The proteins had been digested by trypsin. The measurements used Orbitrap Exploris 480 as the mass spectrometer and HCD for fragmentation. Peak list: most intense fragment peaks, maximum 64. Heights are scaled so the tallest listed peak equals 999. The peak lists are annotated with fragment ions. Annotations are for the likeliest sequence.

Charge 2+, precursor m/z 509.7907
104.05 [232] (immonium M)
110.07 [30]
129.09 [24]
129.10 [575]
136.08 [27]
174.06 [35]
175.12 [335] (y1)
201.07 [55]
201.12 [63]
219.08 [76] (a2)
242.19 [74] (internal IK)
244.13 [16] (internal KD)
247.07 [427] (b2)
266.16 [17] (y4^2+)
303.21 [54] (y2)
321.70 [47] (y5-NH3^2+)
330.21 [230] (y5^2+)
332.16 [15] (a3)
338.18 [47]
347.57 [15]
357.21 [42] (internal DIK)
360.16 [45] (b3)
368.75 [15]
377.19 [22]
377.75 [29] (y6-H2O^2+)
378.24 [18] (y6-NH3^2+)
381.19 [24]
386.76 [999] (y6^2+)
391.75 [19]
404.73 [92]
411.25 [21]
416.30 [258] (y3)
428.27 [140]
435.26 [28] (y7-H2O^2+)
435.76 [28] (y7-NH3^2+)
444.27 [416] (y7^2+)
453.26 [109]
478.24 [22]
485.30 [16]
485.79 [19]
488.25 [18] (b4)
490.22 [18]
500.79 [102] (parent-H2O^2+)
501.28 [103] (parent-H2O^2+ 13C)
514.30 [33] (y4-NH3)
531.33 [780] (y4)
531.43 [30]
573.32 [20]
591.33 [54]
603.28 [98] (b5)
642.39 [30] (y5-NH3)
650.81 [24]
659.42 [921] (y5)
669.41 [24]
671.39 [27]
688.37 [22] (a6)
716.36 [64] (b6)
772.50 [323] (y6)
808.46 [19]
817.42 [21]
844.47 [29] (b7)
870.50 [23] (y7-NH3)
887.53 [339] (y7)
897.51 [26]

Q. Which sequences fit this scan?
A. {"MDIKDIKR": "secure, 99%"}

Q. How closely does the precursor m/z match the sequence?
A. The mass error is +2.7 ppm, as the calculated m/z is 509.7893.

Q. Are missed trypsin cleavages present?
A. 2 (after K4 and K7).

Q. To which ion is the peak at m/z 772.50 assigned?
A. Ion: y6. m/z: 772.50. Corresponds to the last 6 residues (IKDIKR), charge 1+.